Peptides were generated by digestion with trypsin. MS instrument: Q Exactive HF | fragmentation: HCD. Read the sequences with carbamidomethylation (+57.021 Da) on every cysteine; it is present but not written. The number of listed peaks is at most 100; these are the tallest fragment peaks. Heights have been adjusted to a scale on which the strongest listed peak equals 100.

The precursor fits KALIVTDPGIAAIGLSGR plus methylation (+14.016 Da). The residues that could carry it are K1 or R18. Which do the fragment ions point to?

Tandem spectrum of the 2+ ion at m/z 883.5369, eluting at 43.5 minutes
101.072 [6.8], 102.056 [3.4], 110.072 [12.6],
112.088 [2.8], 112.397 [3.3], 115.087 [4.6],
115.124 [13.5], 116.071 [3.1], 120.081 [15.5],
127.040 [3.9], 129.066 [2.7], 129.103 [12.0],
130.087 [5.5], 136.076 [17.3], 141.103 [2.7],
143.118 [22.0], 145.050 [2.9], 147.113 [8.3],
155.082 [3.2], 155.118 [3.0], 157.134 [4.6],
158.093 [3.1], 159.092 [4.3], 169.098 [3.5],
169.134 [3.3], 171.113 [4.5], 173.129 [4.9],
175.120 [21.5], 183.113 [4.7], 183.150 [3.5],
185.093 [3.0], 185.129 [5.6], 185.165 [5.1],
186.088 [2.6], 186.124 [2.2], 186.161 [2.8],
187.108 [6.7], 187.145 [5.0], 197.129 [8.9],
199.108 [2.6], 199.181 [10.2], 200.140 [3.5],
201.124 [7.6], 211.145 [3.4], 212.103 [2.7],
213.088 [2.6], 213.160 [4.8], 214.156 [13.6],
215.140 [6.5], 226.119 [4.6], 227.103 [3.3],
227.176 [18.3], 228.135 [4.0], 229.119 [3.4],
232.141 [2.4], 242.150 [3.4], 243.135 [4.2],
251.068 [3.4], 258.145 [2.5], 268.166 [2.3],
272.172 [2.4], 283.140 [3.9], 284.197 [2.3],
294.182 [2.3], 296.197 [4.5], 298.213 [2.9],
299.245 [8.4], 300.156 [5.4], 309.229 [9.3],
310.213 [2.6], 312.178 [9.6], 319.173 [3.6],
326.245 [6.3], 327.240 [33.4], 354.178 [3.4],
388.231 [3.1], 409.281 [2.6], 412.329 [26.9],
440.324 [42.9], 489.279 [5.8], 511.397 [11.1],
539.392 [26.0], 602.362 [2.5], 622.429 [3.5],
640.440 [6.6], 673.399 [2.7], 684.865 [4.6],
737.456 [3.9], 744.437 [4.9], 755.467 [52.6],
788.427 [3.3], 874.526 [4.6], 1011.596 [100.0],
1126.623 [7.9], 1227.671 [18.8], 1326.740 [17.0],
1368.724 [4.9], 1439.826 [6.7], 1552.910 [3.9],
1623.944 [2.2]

The site turns out to be K1: K[Methyl]ALIVTDPGIAAIGLSGR. Modification at K1 explains b4 at 440.324, b7 at 755.467 and y11 at 1011.596; modification at R18 does not.

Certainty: very likely
Ion assignments:
m/z 112.09: Imm-R-NH3
m/z 115.12: a1
m/z 143.12: int. GI-CO
m/z 155.08: int. PG
m/z 157.13: int. AL-CO
m/z 158.09: y1-NH3
m/z 171.11: int. GI
m/z 173.13: int. VT-CO
m/z 175.12: y1
m/z 183.11: int. VT-H2O
m/z 185.09: int. DP-CO
m/z 185.13: int. AL
m/z 185.17: int. IV-CO
m/z 186.16: a2
m/z 197.13: b2-NH3
m/z 199.18: int. LI-CO
m/z 201.12: int. VT
m/z 213.09: int. DP
m/z 213.16: int. IV
m/z 214.16: b2
m/z 227.18: int. LI
m/z 232.14: y2
m/z 242.15: int. GIA
m/z 258.15: int. GLS
m/z 268.17: int. PGI
m/z 284.20: int. IGL
m/z 298.21: int. ALI
m/z 299.25: a3
m/z 309.23: b3-H2O
m/z 310.21: b3-NH3
m/z 319.17: y3
m/z 326.25: int. LIV
m/z 327.24: b3
m/z 412.33: a4
m/z 440.32: b4
m/z 489.28: y5
m/z 511.40: a5
m/z 539.39: b5
m/z 602.36: y6
m/z 622.43: b6-H2O
m/z 640.44: b6
m/z 673.40: y7
m/z 737.46: b7-H2O
m/z 744.44: y8
m/z 755.47: b7
m/z 874.53: precursor-H2O²⁺
m/z 1011.60: y11
m/z 1126.62: y12
m/z 1227.67: y13
m/z 1326.74: y14
m/z 1439.83: y15
m/z 1552.91: y16
m/z 1623.94: y17